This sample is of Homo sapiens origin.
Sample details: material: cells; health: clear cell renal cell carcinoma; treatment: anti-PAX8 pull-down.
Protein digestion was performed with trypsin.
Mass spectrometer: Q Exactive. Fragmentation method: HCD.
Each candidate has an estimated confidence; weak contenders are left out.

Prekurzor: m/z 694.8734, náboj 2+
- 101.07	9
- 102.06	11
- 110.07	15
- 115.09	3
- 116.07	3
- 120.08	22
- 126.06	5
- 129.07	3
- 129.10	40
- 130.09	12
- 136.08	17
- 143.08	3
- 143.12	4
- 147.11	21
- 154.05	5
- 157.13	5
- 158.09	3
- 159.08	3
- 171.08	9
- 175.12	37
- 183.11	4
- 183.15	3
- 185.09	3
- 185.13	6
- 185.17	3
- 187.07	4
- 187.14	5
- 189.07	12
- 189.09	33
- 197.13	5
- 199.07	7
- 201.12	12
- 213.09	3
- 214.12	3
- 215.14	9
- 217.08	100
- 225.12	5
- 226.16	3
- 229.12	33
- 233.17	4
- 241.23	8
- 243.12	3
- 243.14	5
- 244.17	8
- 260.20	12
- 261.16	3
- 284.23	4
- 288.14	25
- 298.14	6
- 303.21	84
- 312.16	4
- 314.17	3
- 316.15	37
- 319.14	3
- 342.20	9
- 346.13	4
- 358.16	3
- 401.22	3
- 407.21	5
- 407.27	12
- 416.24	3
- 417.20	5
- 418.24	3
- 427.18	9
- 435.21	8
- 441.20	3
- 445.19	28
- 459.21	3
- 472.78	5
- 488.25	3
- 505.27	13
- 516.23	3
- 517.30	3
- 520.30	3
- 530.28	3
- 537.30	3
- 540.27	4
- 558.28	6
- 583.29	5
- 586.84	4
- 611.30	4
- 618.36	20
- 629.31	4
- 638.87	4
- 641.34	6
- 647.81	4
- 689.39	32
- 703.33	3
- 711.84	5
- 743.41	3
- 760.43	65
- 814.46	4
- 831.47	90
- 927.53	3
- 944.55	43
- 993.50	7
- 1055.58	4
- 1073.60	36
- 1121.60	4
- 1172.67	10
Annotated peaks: 102.06 immonium E; 115.09 internal AA-CO; 143.08 internal AA; 157.13 internal LA-CO; 158.09 y1-NH3; 175.12 y1; 183.11 internal LS-H2O; 185.13 internal LA; 189.09 a2; 199.07 b2-H2O; 201.12 internal LS; 214.12 internal AAA; 215.14 internal EL-CO; 217.08 b2; 225.12 internal EL-H2O; 229.12 internal EV; 243.14 internal EL; 298.14 b3-H2O; 303.21 y2; 314.17 internal ELA; 316.15 b3; 342.20 internal VEL; 358.16 internal EVE; 416.24 y8++; 417.20 a4; 418.24 y3; 427.18 b4-H2O; 445.19 b4; 472.78 y9++; 488.25 y4-NH3; 505.27 y4; 530.28 a5; 537.30 y10++; 540.27 b5-H2O; 558.28 b5; 586.84 y11++; 611.30 b6-H2O; 618.36 y5; 629.31 b6; 689.39 y6; 743.41 y7-NH3; 760.43 y7; 831.47 y8; 927.53 y9-NH3; 944.55 y9; 1055.58 y10-H2O; 1073.60 y10; 1172.67 y11
Interpretation: SEVELAAALSDKR 99%
PTMs: none; Elemental formula: C58H101N17O22; Explained intensity: 69%; Bonds covered: 11 of 12; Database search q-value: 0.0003; From protein: Lamin-B2 (LMNB2, Q03252); Protein positions: 159-171; Organism: Homo sapiens